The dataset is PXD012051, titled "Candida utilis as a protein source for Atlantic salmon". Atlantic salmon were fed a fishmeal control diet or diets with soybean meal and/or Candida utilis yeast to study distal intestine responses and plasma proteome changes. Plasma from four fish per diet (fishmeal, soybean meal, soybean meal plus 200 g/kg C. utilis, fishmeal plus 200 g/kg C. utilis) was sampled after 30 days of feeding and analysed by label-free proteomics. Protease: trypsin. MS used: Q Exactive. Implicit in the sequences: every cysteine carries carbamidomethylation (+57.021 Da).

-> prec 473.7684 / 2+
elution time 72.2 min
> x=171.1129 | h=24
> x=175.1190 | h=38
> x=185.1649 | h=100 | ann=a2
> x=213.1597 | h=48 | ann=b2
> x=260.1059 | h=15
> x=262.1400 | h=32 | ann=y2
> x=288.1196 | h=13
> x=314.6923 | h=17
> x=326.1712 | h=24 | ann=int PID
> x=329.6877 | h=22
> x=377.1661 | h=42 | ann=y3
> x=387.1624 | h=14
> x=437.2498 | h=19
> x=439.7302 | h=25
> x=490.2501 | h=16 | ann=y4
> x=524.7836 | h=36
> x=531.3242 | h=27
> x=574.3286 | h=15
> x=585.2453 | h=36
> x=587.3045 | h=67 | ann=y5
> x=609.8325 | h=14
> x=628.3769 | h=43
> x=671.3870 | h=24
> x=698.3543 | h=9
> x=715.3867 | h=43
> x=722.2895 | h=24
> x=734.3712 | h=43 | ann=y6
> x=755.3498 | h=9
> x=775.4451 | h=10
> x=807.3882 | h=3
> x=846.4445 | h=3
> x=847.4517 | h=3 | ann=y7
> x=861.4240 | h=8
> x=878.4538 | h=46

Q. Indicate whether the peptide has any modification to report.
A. No, none to report.

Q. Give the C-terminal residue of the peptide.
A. K, that is, lysine.

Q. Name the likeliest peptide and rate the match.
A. VLFPIDDK - 90%

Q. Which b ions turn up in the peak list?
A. b2.

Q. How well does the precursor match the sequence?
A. By calculation the m/z is 473.7658, which means an error of +5.4 ppm.

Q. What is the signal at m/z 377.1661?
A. At m/z 377.1661 the ion is y3, which denotes the last 3 residues (DDK), charge 1+.